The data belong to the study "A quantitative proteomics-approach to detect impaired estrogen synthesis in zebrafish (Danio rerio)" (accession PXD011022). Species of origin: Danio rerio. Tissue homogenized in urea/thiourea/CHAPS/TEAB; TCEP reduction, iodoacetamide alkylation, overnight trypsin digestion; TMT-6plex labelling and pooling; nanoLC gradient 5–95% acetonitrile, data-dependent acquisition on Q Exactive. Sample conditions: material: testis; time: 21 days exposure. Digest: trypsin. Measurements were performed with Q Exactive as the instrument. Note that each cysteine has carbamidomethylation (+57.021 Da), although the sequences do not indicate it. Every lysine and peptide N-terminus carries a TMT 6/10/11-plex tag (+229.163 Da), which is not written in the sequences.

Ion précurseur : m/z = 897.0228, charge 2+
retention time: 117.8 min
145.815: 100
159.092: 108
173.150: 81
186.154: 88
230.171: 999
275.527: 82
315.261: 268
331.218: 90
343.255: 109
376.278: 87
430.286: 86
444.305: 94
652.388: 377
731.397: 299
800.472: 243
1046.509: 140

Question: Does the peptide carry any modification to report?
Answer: No, none.

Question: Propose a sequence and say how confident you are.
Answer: ITLQDILDFEK (prob. 99%)

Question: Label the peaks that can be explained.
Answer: 230.17 is whole tag | 652.39 is y3+ | 315.26 is a1+ | 800.47 is b5+ | 343.26 is b1+ | 444.31 is b2+ | 376.28 is y1+

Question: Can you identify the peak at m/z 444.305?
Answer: The peak at m/z 444.305 comes from b2+, that is, the first 2 residues (IT), charge 1+.

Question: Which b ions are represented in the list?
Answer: b1, b2 and b5.